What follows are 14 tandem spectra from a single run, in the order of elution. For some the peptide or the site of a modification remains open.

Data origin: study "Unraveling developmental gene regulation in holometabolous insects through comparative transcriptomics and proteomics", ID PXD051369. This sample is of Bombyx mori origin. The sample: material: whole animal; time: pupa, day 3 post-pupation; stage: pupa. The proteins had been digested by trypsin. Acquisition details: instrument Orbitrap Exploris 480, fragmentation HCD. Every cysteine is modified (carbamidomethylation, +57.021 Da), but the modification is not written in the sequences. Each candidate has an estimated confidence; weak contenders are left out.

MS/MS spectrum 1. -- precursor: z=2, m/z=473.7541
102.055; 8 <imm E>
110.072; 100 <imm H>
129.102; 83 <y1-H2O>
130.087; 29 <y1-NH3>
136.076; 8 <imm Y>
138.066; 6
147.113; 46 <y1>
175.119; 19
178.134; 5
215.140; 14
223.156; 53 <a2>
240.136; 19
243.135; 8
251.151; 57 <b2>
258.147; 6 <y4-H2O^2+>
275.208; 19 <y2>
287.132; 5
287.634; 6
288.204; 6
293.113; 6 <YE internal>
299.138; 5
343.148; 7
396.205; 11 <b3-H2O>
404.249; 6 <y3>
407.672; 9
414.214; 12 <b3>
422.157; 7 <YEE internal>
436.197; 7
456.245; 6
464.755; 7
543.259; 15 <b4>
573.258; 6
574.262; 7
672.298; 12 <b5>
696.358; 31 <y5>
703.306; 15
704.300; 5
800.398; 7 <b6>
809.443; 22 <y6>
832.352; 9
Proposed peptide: HLYEEKK
Reliability: very high
Precursor neutral mass: 945.494 Da

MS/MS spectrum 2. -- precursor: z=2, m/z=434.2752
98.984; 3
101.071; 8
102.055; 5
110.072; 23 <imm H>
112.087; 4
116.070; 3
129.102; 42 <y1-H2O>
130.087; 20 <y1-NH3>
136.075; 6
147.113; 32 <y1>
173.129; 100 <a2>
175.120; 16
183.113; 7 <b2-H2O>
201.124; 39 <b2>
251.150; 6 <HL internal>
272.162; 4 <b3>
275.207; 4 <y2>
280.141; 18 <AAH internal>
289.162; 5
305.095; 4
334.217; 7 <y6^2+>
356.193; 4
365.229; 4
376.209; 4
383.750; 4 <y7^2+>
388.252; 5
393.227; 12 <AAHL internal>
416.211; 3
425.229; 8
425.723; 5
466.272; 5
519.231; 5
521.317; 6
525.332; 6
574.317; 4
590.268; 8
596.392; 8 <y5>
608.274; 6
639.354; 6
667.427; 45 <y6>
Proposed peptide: TVAAHLKK
Reliability: very high
Precursor neutral mass: 866.536 Da

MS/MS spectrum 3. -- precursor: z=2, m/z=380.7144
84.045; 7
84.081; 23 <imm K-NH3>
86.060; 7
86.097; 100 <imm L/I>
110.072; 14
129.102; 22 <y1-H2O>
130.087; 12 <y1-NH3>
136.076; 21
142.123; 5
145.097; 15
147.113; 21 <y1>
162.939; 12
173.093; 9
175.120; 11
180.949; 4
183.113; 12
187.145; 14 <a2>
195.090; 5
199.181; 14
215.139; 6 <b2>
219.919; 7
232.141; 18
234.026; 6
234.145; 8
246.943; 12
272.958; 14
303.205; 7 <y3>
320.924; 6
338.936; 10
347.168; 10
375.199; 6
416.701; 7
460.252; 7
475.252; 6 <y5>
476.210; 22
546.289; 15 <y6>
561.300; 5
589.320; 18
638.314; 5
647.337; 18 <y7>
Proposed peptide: ITAGDGVK
Reliability: very high
Precursor neutral mass: 759.414 Da

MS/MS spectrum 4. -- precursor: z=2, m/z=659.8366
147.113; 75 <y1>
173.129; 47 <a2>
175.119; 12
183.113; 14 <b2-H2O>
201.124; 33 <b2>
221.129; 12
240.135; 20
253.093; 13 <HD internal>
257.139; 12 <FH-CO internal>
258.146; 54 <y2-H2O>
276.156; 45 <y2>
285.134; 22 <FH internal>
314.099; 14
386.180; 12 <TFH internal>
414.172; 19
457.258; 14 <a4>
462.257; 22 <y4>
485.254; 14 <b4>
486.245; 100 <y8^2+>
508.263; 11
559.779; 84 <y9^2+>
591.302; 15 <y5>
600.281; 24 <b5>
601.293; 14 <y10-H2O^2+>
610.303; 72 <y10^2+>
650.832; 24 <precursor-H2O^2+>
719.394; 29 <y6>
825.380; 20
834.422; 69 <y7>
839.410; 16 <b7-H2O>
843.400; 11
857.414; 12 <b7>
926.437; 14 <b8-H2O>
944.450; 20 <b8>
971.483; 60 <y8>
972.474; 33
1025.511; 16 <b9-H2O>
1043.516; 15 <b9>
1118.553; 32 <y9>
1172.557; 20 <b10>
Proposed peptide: VTFHDKESVEK
Reliability: very high
Precursor neutral mass: 1317.659 Da

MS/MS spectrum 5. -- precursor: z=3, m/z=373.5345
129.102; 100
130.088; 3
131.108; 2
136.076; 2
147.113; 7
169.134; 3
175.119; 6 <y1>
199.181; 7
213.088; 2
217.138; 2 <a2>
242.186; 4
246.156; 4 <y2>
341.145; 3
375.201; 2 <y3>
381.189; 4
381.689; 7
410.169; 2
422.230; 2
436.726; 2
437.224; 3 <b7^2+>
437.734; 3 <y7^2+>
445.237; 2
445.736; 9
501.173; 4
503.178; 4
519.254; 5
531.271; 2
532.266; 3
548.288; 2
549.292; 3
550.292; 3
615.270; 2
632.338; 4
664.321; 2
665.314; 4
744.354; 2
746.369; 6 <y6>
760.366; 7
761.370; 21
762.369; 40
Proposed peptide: LMKEELEAR
Reliability: high
Precursor neutral mass: 1117.582 Da

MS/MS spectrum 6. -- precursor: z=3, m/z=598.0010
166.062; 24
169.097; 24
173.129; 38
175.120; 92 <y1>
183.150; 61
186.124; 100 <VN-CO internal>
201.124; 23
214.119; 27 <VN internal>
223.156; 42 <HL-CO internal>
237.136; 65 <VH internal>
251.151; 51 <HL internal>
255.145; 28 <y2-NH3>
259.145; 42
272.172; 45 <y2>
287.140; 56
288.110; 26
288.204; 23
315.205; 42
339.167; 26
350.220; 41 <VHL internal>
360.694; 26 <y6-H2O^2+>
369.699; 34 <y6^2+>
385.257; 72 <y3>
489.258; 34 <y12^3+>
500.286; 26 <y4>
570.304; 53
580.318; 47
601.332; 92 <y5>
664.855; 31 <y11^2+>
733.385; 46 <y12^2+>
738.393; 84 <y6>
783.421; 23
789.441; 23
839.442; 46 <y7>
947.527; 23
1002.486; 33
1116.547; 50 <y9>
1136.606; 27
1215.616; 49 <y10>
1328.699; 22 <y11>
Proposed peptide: KVVHLVNYTHTDLPR
Reliability: very high
Precursor neutral mass: 1790.981 Da

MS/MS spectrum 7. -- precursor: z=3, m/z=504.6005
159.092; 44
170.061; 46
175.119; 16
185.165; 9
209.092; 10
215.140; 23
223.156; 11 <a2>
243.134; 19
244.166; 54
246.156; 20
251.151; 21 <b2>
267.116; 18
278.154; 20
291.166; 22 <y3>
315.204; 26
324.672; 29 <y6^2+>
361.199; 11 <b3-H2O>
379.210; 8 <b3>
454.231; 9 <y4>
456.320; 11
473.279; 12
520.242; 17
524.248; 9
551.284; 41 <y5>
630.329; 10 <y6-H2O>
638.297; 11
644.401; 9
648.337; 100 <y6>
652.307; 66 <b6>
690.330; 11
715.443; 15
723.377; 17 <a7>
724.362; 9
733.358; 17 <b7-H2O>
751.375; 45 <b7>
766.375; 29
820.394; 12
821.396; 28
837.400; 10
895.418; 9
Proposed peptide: HLQTGDVLPPYSGK
Reliability: very high
Precursor neutral mass: 1510.780 Da

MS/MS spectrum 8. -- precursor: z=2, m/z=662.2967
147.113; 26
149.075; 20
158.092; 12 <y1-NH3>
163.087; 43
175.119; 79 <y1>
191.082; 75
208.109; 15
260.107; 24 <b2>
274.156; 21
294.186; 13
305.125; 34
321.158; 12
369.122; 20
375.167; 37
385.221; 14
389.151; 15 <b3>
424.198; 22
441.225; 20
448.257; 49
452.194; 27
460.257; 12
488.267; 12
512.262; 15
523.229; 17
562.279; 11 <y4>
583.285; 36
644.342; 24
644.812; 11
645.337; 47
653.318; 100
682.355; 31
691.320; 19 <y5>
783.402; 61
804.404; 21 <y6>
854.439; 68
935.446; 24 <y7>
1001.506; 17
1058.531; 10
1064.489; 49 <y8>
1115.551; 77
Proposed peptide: MQEMLEQMQR
Reliability: very high
Precursor neutral mass: 1322.579 Da

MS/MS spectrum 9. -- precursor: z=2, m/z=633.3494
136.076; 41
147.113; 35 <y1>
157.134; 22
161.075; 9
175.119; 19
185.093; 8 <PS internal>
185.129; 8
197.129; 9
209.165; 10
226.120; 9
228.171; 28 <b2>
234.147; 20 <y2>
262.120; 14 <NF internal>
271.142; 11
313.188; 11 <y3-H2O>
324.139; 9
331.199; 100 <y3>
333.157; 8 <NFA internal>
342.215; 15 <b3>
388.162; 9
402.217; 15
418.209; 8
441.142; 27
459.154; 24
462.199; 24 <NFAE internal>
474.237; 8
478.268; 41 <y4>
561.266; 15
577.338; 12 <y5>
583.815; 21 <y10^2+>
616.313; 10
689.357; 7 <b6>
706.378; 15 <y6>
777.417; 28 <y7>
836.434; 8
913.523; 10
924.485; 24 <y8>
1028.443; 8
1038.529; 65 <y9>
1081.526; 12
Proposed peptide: VKNFAEVFPSK
Reliability: very high
Precursor neutral mass: 1264.684 Da

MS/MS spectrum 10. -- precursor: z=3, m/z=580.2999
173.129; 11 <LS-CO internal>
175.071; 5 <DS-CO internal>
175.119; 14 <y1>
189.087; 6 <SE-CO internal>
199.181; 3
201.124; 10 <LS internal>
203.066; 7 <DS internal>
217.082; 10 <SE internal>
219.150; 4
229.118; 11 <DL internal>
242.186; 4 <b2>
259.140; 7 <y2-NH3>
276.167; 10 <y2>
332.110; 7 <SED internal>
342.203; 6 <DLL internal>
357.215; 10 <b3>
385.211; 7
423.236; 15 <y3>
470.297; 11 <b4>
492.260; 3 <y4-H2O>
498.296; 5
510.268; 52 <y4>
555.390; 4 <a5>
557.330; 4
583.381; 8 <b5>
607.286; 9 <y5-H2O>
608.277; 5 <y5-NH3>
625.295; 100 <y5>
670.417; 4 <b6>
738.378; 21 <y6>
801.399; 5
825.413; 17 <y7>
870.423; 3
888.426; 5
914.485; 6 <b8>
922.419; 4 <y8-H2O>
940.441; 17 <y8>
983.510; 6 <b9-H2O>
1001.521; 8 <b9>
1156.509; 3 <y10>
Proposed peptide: IKDLLSEDSLDSFTR
Reliability: very high
Precursor neutral mass: 1737.878 Da

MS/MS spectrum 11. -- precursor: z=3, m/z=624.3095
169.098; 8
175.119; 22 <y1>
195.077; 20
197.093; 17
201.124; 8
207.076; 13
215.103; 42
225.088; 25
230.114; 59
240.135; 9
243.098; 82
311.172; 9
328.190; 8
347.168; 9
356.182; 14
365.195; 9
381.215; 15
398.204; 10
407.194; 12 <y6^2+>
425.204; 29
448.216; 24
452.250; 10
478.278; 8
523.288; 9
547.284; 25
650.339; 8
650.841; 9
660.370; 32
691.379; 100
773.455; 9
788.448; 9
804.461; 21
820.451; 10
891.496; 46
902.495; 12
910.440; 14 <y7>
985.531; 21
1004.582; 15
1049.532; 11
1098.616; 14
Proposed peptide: AYQVMGPLTPQEFYAR
Reliability: low
Precursor neutral mass: 1869.907 Da
Probable second peptide in the scan: TQILNHLM[Oxidation]EILVTGDR, charge 3, m/z 623.67; its peaks: b2 230.114, y3 347.168, y4 448.216, y5 547.284, y6 660.370, y7 773.455, y8 902.495, y9 1049.532

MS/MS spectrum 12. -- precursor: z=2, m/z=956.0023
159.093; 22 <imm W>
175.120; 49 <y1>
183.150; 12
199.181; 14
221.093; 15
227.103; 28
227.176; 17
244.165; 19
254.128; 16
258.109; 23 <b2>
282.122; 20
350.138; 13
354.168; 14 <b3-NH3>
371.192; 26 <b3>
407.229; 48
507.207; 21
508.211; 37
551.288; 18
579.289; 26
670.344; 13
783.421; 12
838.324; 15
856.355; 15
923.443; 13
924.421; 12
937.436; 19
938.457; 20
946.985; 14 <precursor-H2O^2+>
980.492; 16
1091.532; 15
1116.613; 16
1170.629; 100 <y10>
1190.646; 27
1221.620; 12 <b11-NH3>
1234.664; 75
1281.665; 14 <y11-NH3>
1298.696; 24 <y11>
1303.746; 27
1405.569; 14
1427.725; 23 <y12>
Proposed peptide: QELLEQPTGELWQAIR
Reliability: high
Precursor neutral mass: 1909.990 Da

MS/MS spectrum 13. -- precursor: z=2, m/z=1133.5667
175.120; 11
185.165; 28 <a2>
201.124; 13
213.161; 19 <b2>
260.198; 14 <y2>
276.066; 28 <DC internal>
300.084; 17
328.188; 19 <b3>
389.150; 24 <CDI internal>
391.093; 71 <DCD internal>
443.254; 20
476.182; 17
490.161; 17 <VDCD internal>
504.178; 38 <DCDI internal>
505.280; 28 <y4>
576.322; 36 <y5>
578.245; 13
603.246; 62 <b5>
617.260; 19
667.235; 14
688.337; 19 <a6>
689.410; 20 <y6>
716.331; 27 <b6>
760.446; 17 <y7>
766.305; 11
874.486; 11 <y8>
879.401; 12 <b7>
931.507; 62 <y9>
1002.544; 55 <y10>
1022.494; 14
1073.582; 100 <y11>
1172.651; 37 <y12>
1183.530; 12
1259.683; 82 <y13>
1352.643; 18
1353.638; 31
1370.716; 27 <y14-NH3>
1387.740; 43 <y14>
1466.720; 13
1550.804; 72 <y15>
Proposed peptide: LVDCDIYQSVAAGNALANMLK
Reliability: very high
Precursor neutral mass: 2265.119 Da

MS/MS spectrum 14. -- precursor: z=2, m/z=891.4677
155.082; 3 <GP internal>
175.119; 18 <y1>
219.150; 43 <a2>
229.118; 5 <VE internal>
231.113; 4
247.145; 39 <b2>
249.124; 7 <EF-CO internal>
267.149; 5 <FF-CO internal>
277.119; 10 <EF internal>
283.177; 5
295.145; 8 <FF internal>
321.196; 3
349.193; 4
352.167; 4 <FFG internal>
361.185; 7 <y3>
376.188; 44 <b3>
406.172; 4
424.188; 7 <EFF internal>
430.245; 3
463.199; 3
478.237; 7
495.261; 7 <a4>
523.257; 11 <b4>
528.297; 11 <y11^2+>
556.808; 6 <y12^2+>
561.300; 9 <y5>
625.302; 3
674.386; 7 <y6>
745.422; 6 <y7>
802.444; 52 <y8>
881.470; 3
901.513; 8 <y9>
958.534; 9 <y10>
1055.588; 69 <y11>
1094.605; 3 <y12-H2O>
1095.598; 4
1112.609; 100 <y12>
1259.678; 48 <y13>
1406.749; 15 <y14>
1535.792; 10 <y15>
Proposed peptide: FVEFFGPGVGALSIADR
Reliability: very high
Precursor neutral mass: 1780.921 Da